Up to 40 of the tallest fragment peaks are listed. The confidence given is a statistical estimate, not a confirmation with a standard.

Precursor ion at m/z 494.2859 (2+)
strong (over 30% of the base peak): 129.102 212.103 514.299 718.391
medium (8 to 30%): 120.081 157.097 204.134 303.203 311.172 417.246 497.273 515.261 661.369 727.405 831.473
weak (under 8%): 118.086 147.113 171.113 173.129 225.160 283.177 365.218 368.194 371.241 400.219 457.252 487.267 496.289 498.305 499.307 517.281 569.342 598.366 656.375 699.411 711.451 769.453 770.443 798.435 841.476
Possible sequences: {"GVIGFPNVGK": "99%"}
Error: +2.4 ppm
Cleavages seen: 8 of 9
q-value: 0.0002
Taxon: Homo sapiens
Residues the ladder does not order: G1-V2
Identified fragments:
immonium F 120.081
a2 129.102
y1 147.113
b2 157.097
IG internal 171.113
y2 204.134
PN internal 212.103
y3 303.203
PNV internal 311.172
PNVG internal 368.194
y4-NH3 400.219
y4 417.246
y5-NH3 497.273
y5 514.299
y6 661.369
y7 718.391
y8 831.473

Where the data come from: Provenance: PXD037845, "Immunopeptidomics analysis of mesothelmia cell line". Sample source (organism): Homo sapiens. The analysis was done without digesting the sample with a protease. Instrument for these spectra: Orbitrap Fusion.